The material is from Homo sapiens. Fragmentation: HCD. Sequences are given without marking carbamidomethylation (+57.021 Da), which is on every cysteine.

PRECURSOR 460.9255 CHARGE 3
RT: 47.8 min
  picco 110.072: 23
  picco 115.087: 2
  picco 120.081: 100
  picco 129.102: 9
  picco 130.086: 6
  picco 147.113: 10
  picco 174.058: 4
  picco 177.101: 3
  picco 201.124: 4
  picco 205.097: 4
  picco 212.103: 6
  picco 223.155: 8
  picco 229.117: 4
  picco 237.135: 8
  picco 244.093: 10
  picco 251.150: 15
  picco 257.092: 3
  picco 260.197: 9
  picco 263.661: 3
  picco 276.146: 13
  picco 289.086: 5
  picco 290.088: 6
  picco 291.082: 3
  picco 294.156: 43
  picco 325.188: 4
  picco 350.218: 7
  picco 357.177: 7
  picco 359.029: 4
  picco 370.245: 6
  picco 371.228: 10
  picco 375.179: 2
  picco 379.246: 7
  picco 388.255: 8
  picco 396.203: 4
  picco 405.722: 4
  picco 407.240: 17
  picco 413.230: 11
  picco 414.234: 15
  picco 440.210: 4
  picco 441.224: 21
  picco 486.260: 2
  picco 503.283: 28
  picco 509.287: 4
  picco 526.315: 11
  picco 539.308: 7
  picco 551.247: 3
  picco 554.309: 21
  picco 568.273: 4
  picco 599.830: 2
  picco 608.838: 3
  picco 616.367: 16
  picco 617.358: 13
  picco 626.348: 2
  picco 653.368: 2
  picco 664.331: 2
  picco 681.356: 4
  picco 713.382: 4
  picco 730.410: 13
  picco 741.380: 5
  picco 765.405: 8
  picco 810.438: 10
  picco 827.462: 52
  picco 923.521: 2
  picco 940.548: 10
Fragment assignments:
H immonium: 110.072
F immonium: 120.081
y1-18: 129.102
y1-17: 130.086
y1: 147.113
a2: 177.101
internal LD-28: 201.124
b2: 205.097
internal PN: 212.103
internal HL-28: 223.155
internal LD: 229.117
internal VH: 237.135
internal DQ: 244.093
internal HL: 251.150
y2: 260.197
internal GVH: 294.156
internal LPN: 325.188
internal VHL: 350.218
internal LDQ: 357.177
y3-18: 370.245
y3-17: 371.228
y3: 388.255
y7-17^2: 405.722
internal GVHL: 407.240
a4: 413.230
y7^2: 414.234
b4: 441.224
y4-17: 486.260
y4: 503.283
a5: 526.315
y9^2: 539.308
b5: 554.309
internal PNLDQ: 568.273
y5: 616.367
y11^2: 617.358
internal PNLDQL: 681.356
y6-17: 713.382
y6: 730.410
b7: 765.405
y7-17: 810.438
y7: 827.462
y8-17: 923.521
y8: 940.548
Interpretation: FGVHLPNLDQLK
Estimated probability: 0.99
Modified residues: none
Molecular formula: C64H101N17O17
Mass error: -1.1 ppm
Source protein: Leucine-rich repeat-containing protein 56 (LRRC56, Q8IYG6)
Protein positions: 88-99
Taxon: Homo sapiens